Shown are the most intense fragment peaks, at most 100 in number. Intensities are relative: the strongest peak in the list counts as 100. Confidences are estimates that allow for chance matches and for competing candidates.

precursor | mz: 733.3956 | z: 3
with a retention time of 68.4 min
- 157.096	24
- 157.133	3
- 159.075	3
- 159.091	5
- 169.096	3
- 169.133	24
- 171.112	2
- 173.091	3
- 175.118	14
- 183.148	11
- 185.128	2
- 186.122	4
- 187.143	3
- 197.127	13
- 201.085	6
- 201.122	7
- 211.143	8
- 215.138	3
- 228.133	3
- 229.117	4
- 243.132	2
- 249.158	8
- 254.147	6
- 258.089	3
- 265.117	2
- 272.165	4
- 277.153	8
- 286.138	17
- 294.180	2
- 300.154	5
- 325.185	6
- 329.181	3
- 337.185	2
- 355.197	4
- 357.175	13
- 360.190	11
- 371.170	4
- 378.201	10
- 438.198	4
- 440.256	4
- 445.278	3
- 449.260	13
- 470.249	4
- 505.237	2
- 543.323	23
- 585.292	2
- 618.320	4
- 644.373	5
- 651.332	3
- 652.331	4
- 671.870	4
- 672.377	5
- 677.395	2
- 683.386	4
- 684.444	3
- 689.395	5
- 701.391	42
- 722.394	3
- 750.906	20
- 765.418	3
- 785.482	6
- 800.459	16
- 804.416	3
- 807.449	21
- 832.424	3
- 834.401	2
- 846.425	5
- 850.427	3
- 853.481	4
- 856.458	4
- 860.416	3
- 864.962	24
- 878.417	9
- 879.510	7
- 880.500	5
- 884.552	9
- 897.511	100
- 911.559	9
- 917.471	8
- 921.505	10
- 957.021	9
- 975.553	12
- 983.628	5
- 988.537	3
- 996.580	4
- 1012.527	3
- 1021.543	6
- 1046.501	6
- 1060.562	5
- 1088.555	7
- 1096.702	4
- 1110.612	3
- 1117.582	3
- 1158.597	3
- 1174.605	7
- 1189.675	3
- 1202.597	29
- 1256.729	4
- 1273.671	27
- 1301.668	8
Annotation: no assignments
Sequences that fit: no peptide assigned
Precursor neutral mass: 2197.165 Da

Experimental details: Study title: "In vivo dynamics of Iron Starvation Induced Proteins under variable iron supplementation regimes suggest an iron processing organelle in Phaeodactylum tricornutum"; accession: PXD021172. The sample under study is from Phaeodactylum tricornutum. Sample conditions: material: cells. Protein digestion was performed with trypsin. The data come from Q Exactive Plus.